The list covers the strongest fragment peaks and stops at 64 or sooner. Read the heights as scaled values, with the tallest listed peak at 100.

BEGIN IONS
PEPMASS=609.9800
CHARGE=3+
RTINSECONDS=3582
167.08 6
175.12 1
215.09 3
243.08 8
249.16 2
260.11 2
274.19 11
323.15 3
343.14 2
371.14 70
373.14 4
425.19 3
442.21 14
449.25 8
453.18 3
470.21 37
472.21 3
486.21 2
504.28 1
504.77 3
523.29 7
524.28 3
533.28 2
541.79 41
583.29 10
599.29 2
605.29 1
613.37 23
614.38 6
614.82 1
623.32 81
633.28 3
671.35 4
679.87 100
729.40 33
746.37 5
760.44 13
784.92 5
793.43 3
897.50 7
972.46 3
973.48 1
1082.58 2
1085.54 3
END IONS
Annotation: 175.12 [y1], 274.19 [y2], 613.37 [y5], 760.44 [y6], 897.50 [y7], 449.25 [y7++], 1082.58 [y9], 541.79 [y9++], 623.32 [y10++], 679.87 [y11++], 729.40 [y12++], 793.43 [y13++], 243.08 [b2], 371.14 [b3], 470.21 [b4], 583.29 [b5], 504.28 [y8-H2O++], 504.77 [y8-NH3++], 533.28 [y9-NH3++], 614.82 [y10-NH3++], 671.35 [y11-NH3++], 784.92 [y13-NH3++], 453.18 [b4-NH3], 215.09 [a2], 343.14 [a3], 442.21 [a4], 260.11 [internal MQ], 323.15 [internal GQH], 486.21 [internal YGQH]
Proposed sequence: (pyro)-QMQVLYGQHFPIEVR, probability 0.99
Calculated mass: 1826.9138 Da; Error: +2.4 ppm; Explained intensity: 91%; Cleavages seen: 10 of 14

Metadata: Source species: Homo sapiens. Digest: trypsin. Fragmentation | HCD.